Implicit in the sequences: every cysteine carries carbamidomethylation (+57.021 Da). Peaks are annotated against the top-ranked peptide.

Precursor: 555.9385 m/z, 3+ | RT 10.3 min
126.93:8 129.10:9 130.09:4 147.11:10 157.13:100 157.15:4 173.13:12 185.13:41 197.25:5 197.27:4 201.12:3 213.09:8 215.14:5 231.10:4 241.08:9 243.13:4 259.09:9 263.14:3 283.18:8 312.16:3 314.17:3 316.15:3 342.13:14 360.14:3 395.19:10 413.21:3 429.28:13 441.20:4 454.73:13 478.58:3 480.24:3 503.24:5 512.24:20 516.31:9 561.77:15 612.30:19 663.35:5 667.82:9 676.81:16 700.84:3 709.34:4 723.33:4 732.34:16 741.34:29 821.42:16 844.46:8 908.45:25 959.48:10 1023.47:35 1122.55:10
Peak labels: 147.11 is y1 +K, 429.28 is y4 +PGK, 516.31 is y5 +S, 663.35 is y6 +M(+15.99), 821.42 is y8 +GT, 908.45 is y9 +S, 454.73 is y9++, 1023.47 is y10 +D, 512.24 is y10++, 1122.55 is y11 +V, 561.77 is y11++, 612.30 is y12++ +T, 676.81 is y13++ +E, 741.34 is y14++ +E, 185.13 is b2 +AL, 314.17 is b3 +E, 129.10 is y1-H2O, 130.09 is y1-NH3, 844.46 is y9-CH4SO, 959.48 is y10-CH4SO, 503.24 is y10-H2O++, 667.82 is y13-H2O++, 709.34 is y14-CH4SO++, 732.34 is y14-H2O++, 157.13 is a2, 173.13 is TV-CO internal, 201.12 is TV internal, 213.09 is ET-H2O internal, 215.14 is LE-CO internal, 231.10 is ET internal, 241.08 is EE-H2O internal, 243.13 is LE internal, 259.09 is EE internal, 283.18 is PGK internal, 316.15 is TVD internal, 342.13 is EET-H2O internal, 360.14 is EET internal
Candidates, best first: {"ALEETVDSGTM(+15.99)SPGKK": 0.99}
Modifications: oxidation on M11; Monoisotopic mass: 1664.7927 Da; Mass error: +0.6 ppm; Bonds covered: 11 of 15; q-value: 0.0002; Precursor neutral mass: 1664.794 Da; Order not fixed by the main ion series: A1-L2, G9-T10, P13-K15

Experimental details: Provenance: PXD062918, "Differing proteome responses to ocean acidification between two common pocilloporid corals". The sample under study is from Stylophora pistillata. The sample: material: whole body tissue; treatment: seawater pCO2 ~940 ppm; time: 62 days; medium: seawater at 28 C; method: Q Exactive HF, label-free. enzyme=trypsin. Fragmentation technique: HCD.